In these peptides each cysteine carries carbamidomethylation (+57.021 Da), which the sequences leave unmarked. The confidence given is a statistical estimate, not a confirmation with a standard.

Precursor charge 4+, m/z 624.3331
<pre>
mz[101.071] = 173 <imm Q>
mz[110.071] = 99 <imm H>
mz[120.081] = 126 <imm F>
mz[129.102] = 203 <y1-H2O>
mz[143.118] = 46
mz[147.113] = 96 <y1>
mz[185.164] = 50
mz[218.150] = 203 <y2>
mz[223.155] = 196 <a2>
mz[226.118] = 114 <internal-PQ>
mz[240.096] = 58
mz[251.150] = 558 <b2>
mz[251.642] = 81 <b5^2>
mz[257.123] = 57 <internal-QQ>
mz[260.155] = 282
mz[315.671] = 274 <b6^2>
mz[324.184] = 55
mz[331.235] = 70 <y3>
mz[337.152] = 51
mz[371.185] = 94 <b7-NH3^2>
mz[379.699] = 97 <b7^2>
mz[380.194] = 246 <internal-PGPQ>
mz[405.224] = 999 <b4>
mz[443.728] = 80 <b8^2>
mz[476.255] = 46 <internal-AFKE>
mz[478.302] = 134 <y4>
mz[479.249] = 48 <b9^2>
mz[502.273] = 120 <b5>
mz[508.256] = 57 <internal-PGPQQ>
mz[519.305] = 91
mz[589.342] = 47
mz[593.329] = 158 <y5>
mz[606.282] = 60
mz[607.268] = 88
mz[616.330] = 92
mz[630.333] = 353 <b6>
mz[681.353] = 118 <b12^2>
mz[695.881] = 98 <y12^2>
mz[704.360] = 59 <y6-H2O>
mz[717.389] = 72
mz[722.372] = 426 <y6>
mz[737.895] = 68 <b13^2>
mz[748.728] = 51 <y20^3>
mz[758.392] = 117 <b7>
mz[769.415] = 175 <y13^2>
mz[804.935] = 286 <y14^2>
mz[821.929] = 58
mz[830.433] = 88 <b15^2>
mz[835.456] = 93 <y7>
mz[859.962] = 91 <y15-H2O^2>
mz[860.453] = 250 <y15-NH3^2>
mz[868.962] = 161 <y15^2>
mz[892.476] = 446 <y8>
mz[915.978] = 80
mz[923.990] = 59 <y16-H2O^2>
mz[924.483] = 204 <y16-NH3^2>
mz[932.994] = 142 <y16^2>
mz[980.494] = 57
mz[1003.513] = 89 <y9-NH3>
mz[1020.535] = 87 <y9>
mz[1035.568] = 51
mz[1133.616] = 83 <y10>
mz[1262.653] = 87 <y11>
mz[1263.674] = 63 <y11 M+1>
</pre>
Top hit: HLPGPQQQAFKELQGLEDFIAK
Estimated confidence: 99%
Modified residues: none
Formula: C114H176N30O33
Calculated monoisotopic mass: 2493.3016 Da
Precursor error: +0.7 ppm
Matched intensity: 87%
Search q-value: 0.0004
Neutral mass: 2493.303 Da
Order taken from the database: H1-L2, P3-G4

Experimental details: The fragmentation method was HCD, and the measurements were made on Orbitrap Fusion ETD. Sample: chemically synthesised peptides.